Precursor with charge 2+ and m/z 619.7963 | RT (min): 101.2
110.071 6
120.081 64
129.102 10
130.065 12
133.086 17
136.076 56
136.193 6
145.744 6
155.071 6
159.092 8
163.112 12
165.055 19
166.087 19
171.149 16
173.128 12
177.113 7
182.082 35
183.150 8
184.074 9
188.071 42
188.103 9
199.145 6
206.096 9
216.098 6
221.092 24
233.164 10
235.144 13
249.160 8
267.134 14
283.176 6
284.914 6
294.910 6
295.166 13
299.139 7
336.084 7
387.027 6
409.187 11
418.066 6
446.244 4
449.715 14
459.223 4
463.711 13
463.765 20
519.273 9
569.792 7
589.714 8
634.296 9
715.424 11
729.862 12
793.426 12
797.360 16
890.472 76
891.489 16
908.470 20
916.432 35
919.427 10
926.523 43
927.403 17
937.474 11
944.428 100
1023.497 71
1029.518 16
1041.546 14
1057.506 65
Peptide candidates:
1) NTDFRYFIY (prob. 99%)
Modifications: none; Monoisotopic mass: 1237.5768 Da; Mass error: +1.0 ppm; Intensity explained: 47%; Source protein: Probable G-protein coupled receptor 174 (GPR174, Q9BXC1); Species: Homo sapiens; Precursor neutral mass: 1237.578 Da; Order taken from the database: N1-T2, F4-R5
Peak assignments: F immonium = 120.081, Y immonium = 136.076, y1+ = 182.082, a2+ = 188.103, b2+ = 216.098, y2+ = 295.166, b7-H2O++ = 463.711, b5+ = 634.296, b6+ = 797.360, y6+ = 908.470, a7+ = 916.432, b7-NH3+ = 927.403, b7+ = 944.428, y7+ = 1023.497, a8+ = 1029.518, b8+ = 1057.506

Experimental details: The sample was prepared from Homo sapiens. The sample: material: primary tumor tissue (colon); clinical group: colorectal adenocarcinoma; extract: HLA class I peptides (W6/32 immunoprecipitation). Protease treatment was omitted before the peptides were measured. Source instrument: Orbitrap Ascend.